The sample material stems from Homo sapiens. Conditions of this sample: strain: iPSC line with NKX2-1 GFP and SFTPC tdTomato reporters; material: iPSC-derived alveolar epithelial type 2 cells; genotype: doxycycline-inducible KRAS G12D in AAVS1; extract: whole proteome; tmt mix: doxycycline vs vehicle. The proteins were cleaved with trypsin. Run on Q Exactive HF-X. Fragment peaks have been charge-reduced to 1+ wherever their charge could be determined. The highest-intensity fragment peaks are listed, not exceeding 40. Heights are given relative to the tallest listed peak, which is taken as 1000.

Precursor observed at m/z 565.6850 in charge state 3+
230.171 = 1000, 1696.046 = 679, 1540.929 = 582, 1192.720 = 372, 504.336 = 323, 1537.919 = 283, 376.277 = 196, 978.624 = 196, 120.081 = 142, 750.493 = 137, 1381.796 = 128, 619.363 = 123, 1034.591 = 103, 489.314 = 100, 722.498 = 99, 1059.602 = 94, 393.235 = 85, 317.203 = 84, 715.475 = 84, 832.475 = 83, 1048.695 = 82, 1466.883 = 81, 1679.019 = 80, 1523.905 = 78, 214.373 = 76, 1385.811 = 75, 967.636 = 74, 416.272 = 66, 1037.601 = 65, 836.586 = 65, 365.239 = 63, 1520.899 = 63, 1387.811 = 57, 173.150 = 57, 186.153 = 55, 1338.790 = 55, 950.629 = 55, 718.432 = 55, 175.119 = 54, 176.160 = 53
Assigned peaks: 376.28 -> y1 | 504.34 -> y2 | 619.36 -> y3 | 718.43 -> y4 | 832.48 -> y5 | 393.24 -> b1 | 750.49 -> b2 | 489.31 -> b4++ | 365.24 -> a1 | 722.50 -> a2 | 230.17 -> cleaved tag
Match: [TMT6plex]-YK[TMT6plex]LNVDQK[TMT6plex]
Probability correct: 99%
Competing matches: none
Modifications: a TMT 6/10/11-plex tag on the N-terminus, a TMT 6/10/11-plex tag on K2 and a TMT 6/10/11-plex tag on K8
Monoisotopic mass: 1694.0335 Da
Mass error: -0.2 ppm
Matched intensity: 36%
Cleavages seen: 7 of 7
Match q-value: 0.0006
Precursor neutral mass: 1694.033 Da
Stretches of unproven order: none